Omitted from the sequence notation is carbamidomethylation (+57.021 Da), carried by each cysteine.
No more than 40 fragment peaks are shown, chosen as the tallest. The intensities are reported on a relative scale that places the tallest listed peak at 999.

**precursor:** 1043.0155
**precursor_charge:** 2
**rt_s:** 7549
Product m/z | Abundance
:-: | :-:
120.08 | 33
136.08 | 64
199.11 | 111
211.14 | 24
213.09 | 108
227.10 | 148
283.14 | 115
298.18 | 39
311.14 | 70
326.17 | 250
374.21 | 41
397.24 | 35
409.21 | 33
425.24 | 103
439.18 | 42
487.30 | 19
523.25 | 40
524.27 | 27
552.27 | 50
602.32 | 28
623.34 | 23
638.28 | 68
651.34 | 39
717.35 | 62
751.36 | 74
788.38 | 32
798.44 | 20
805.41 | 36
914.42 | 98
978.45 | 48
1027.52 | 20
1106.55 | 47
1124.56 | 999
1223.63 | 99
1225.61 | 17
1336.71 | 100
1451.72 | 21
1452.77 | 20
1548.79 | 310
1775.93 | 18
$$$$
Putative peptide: YFPEPDIVPLYIDDAW[Trp->Kynurenin]K (confidence 0.85)
Formula: C101H141N19O29; Mass error: +1.0 ppm; Backbone bonds with an ion: 11 of 16; Source protein: Aspartyl/glutamyl-tRNA(Asn/Gln) amidotransferase subunit B (gatB, Q9RF06); Organism: Staphylococcus aureus; Measured neutral mass: 2084.016 Da; Order not fixed by the main ion series: Y1-F2, P3-E4, D14-K17
Annotation: 120.08 is imm F, 136.08 is imm Y, 199.11 is PE-CO internal, 211.14 is PL internal, 213.09 is PD internal, 227.10 is PE internal, 283.14 is a2, 311.14 is b2, 326.17 is PDI internal, 374.21 is PLY internal, 425.24 is PDIV internal, 439.18 is PEPD internal, 523.25 is y4, 552.27 is PEPDI internal, 602.32 is PLYID internal, 638.28 is y5, 651.34 is PEPDIV internal, 717.35 is PLYIDD internal, 751.36 is y6, 914.42 is y7, 1027.52 is y8, 1106.55 is y9-H2O, 1124.56 is y9, 1223.63 is y10, 1336.71 is y11, 1451.72 is y12, 1548.79 is y13

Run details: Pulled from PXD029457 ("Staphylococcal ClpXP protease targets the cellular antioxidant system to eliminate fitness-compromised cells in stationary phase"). Sample origin: Staphylococcus aureus. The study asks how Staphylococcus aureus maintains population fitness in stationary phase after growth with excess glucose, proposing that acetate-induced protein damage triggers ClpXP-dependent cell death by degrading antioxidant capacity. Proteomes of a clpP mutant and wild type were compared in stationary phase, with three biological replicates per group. Enzymatic digestion was performed using trypsin. Instrument | Orbitrap Fusion Lumos.